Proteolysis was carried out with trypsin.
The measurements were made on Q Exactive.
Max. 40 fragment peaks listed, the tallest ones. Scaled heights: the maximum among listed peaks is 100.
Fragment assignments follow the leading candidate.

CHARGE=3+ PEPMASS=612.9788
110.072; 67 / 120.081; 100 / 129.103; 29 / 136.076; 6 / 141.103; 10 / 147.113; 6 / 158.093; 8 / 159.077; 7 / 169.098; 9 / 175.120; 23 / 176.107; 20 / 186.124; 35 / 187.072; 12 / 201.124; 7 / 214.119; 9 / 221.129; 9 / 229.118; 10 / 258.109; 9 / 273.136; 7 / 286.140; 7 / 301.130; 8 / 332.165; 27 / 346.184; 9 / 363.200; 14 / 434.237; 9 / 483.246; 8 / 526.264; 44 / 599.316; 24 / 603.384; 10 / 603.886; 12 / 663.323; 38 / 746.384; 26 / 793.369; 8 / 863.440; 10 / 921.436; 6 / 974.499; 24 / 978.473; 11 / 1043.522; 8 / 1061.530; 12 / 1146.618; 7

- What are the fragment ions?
  y1 +R	175.120
y3 +ST	363.200
y4 +Y	526.264
y5 +H	663.323
y5²⁺	332.165
y7 +SI	863.440
y8 +D	978.473
b5	599.316
b6 +F	746.384
b8 +ID	974.499
b9 +S	1061.530
y1-NH3	158.093
b9-H2O	1043.522
internal SI	201.124
internal ID	229.118
internal HY-CO	273.136
internal HY	301.130
imm. H	110.072
imm. F	120.081
imm. Y	136.076

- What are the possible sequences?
  ARLEEFIDSIHYSTR
Confidence: secure
Other possibilities: none in contention

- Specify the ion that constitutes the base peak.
  Ion imm. F is the peak at m/z 120.081: the immonium ion of phenylalanine.

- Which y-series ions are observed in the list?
  y1, y3, y4, y5, y7 and y8.

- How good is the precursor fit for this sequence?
  Calc. m/z 612.9795, error -1.1 ppm.

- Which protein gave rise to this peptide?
  Cyclin-dependent kinases regulatory subunit (NCU02079, Q7SEY5), residues 26 to 40.